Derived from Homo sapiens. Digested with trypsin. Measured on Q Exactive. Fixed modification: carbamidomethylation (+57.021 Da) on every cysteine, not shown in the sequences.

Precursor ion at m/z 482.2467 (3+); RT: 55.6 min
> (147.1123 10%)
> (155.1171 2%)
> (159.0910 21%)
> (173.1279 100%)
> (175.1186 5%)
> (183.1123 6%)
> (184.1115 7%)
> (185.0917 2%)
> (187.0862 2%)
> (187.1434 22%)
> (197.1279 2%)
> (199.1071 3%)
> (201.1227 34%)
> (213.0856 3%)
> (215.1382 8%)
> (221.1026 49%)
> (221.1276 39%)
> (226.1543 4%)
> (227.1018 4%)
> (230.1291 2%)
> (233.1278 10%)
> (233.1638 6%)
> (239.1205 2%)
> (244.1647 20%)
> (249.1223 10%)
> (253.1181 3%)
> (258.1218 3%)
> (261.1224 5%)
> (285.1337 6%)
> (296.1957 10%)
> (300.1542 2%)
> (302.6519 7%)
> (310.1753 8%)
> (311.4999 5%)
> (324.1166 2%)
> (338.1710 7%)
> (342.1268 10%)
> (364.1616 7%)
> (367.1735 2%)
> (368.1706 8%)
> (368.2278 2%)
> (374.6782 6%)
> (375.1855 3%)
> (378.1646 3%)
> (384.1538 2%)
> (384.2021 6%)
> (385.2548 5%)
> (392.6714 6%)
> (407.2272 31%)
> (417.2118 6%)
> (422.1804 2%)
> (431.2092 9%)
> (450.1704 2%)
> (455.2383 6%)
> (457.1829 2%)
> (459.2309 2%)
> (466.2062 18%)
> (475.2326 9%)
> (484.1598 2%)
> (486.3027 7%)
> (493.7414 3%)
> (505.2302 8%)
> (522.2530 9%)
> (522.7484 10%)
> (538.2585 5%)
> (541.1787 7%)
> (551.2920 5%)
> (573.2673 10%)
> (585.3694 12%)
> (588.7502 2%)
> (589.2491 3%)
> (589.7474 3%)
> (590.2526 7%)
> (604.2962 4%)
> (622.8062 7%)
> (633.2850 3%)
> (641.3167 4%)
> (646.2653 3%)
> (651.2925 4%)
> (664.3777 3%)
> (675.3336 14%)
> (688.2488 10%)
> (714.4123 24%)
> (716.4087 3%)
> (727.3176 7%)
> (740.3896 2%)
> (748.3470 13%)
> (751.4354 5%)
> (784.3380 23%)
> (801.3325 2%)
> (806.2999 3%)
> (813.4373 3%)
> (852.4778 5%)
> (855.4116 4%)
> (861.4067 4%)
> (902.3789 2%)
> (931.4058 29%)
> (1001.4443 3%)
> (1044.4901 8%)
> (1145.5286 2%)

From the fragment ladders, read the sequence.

From precursor m/z 482.2467 and charge 3+, the neutral mass comes to 1443.718 Da.

Beginning at water plus a proton (19.018), read the y ions from the C-terminus:
y1 147.1123: +128.0945 = K
y2 244.1647: +97.0524 = P
y4 475.2326: +231.0679 = possibly A + C(+57.02) (order not shown)
y5 590.2526: +115.0200 = D
y6 727.3176: +137.0650 = H
y7 784.3380: +57.0204 = G
y8 931.4058: +147.0678 = F
y9 1044.4901: +113.0843 = L/I
y10 1145.5286: +101.0385 = T
From the last y ion up to MH+: 299.20 = an unassigned stretch

Result: {299.20}TLFGHD{231.0679}PK, incomplete where a mass is shown. Read L as L or I.

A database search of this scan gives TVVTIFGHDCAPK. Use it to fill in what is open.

- TVV: calculated 299.185, observed 299.20
- C[Carbamidomethyl]A: calculated 231.068, observed 231.0679
Whole peptide: calculated 1443.718 Da, measured 1443.718.

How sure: secure, 99%
Assignments:
m/z 147.1123: y1
m/z 173.1279: a2
m/z 183.1123: b2-H2O
m/z 201.1227: b2
m/z 226.1543: y2-H2O
m/z 244.1647: y2
m/z 364.1616: y6++
m/z 392.6714: y7++
m/z 455.2383: int(IFGH)
m/z 457.1829: int(FGHD)
m/z 466.2062: y8++
m/z 475.2326: y4
m/z 484.1598: int(HDCA)
m/z 522.7484: y9++
m/z 573.2673: y10++
m/z 590.2526: y5
m/z 622.8062: y11++
m/z 727.3176: y6
m/z 784.3380: y7
m/z 931.4058: y8
m/z 1044.4901: y9
m/z 1145.5286: y10